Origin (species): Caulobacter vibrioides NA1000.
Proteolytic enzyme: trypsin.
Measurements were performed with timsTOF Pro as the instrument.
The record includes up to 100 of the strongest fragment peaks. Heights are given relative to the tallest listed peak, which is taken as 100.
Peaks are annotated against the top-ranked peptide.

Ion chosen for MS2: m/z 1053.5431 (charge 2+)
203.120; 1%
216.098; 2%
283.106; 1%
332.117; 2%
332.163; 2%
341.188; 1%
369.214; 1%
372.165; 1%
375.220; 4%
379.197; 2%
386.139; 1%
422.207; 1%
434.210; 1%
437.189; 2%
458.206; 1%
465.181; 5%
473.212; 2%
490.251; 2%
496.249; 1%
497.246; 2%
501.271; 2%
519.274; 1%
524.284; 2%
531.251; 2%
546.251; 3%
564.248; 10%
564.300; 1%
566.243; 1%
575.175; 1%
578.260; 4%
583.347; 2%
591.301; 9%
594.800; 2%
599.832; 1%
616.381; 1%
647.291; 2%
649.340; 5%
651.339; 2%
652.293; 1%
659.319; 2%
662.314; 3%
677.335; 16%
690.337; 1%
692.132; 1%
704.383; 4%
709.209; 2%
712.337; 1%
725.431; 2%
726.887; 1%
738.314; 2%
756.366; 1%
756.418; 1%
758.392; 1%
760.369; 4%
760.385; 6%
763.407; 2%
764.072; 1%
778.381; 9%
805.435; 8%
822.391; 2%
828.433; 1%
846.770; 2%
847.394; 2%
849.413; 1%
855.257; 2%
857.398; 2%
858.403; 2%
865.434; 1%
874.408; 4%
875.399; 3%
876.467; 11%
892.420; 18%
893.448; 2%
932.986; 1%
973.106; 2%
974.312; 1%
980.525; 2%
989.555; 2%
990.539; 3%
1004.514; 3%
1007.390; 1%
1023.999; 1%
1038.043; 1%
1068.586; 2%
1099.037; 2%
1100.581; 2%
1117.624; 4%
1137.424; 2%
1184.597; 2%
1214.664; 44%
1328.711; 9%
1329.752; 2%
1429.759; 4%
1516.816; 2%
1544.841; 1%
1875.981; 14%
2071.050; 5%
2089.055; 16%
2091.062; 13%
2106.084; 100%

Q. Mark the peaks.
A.
y3+ +LDK 375.22
y4+ +D 490.25
y5+ +T 591.30
y6+ +I 704.38
y7+ +T 805.44
y8+ +A 876.47
y9+ +L 989.56
y10+ +Q 1117.62
y11+ +P 1214.66
y12+ +N 1328.71
y13+ +T 1429.76
y17+ 1875.98
b5+ 564.25
b6+ +I 677.34
b7+ +T 778.38
b8+ +N 892.42
y10-NH3+ 1100.58
y14-NH3++ 763.41
b6-H2O+ 659.32
b7-H2O+ 760.37
b8-H2O+ 874.41
b8-NH3+ 875.40
a2+ 203.12
a6+ 649.34
prec+ 2106.08
internal-TN 216.10
internal-MFGE 465.18

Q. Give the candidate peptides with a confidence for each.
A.
1) VMFGEITNPQLATITDLDK: 0.99

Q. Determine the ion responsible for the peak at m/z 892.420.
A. That peak, m/z 892.420, is b8+: the first 8 residues (VMFGEITN), charge 1+.

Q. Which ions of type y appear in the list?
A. y3, y4, y5, y6, y7, y8, y9, y10, y11, y12, y13 and y17.